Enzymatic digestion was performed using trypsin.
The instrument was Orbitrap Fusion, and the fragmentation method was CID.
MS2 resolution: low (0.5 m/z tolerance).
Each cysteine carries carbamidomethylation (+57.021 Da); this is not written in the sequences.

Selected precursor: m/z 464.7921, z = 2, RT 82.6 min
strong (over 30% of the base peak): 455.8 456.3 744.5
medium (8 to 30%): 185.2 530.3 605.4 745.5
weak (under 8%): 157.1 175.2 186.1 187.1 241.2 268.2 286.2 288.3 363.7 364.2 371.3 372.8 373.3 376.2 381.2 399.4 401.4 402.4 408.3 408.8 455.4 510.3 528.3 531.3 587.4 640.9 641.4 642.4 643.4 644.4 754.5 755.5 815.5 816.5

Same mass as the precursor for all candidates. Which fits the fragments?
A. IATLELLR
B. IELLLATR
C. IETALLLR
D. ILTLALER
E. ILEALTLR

Answer: A

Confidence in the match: 99%
Explained peaks: 175.2: y1, 185.2: b2, 268.2: b3-18, 286.2: b3, 288.3: y2, 372.8: y6^2, 381.2: b4-18, 399.4: b4, 401.4: y3, 402.4: y3 isotope, 408.3: y7^2, 455.8: precursor-18^2, 510.3: b5-18, 528.3: b5, 530.3: y4, 531.3: y4 isotope, 641.4: b6, 642.4: b6 isotope, 643.4: y5, 644.4: y5 isotope, 744.5: y6, 745.5: y6 isotope, 754.5: b7, 755.5: b7 isotope, 815.5: y7, 816.5: y7 isotope